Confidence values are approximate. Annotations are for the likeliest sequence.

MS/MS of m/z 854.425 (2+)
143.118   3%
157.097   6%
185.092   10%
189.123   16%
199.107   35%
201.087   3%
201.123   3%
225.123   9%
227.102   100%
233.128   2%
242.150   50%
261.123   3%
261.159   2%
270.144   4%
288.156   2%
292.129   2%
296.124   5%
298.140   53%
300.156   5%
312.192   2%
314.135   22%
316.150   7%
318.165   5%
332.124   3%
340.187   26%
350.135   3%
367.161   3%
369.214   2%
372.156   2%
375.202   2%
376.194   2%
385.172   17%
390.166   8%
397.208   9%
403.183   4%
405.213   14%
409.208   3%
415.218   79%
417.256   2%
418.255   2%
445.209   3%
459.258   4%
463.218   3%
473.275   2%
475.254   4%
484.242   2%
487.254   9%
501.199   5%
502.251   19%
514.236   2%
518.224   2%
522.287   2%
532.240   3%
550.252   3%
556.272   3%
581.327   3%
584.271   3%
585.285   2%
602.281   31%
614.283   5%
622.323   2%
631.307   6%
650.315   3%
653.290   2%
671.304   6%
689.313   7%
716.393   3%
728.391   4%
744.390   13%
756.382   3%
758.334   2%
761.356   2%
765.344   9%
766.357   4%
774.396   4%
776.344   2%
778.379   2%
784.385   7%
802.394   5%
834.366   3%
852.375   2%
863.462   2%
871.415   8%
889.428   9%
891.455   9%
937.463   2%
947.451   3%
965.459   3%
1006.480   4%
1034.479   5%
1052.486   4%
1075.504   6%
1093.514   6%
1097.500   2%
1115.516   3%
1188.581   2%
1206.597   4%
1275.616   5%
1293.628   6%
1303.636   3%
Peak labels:
m/z 189.123: y2
m/z 318.165: y3
m/z 415.218: y4
m/z 502.251: y5
m/z 1303.636: y12
m/z 242.150: b2
m/z 405.213: b3
m/z 631.307: b5
m/z 744.390: b6
m/z 891.455: b7
m/z 1006.480: b8
m/z 1093.514: b9
m/z 1206.597: b10
m/z 1293.628: b11
m/z 300.156: y3-H2O
m/z 397.208: y4-H2O
m/z 484.242: y5-H2O
m/z 225.123: b2-NH3
m/z 614.283: b5-NH3
m/z 1075.504: b9-H2O
m/z 1188.581: b10-H2O
m/z 1275.616: b11-H2O
m/z 716.393: a6
m/z 863.462: a7
m/z 270.144: int(SLS-H2O)
m/z 288.156: int(SLS)
m/z 296.124: int(SPE-H2O)
m/z 298.140: int(PEA)
m/z 314.135: int(SPE)
m/z 316.150: int(DSL)
m/z 332.124: int(FDS-H2O)
m/z 340.187: int(PEL)
m/z 350.135: int(FDS)
m/z 372.156: int(YPE-H2O)
m/z 385.172: int(SPEA)
m/z 390.166: int(YPE)
m/z 403.183: int(DSLS)
m/z 463.218: int(LFDS)
m/z 487.254: int(PELF)
m/z 518.224: int(QYPE)
m/z 602.281: int(PELFD)
m/z 689.313: int(PELFDS)
Top hit: LQYPELFDSLSPEAV
Estimated probability: 0.99
Modified residues: none
Calculated mass: 1706.8403 Da
Share of listed intensity explained: 60%
Protein: Retinaldehyde-binding protein 1 (RLBP1, P12271)
Location: 122-136
Protein's organism: Homo sapiens
Termini: one end was not made by the enzyme

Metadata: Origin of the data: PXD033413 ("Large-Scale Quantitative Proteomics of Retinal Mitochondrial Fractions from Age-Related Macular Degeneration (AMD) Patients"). The sample originates from Homo sapiens. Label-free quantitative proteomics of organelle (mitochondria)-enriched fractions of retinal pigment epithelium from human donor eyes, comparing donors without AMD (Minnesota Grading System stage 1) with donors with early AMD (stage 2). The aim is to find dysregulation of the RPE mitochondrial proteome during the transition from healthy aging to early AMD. Experimental condition: material: retinal pigment epithelium, organelle-enriched fraction; clinical group: early AMD (Minnesota Grading System stage 2). Protease: trypsin. Measurements were performed with Orbitrap Fusion Lumos as the instrument.